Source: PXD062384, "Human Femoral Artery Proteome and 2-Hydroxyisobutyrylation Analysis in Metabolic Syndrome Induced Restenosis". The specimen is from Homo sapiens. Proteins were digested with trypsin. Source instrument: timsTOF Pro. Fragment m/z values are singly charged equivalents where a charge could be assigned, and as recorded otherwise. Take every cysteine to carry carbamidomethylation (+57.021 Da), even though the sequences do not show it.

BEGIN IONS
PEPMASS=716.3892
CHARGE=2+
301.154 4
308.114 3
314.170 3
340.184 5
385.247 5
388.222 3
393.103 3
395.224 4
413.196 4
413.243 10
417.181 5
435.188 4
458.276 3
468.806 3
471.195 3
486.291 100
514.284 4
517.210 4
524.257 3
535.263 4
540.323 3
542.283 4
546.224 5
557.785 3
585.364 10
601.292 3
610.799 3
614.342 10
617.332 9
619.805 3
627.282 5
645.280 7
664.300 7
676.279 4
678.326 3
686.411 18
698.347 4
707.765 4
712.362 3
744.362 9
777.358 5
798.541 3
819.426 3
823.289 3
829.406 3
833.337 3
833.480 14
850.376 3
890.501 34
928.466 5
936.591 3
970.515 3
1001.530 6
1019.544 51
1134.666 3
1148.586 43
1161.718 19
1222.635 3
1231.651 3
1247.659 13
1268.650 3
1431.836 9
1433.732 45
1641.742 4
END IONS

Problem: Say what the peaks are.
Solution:
mz,ion
486.29,y4+
585.36,y5+
686.41,y6+
833.48,y7+
890.50,y8+
1019.54,y9+
1148.59,y10+
1247.66,y11+
413.24,b4+
542.28,b5+
1001.53,y9-H2O+
829.41,b8-H2O+
1268.65,b12-NH3+
385.25,a4+
435.19,int. Q(deam)GFT

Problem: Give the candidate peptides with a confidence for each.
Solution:
1. ALVEQ(deam)GFTVPEIK [almost certain, 99%]

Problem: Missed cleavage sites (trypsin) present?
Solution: It has none.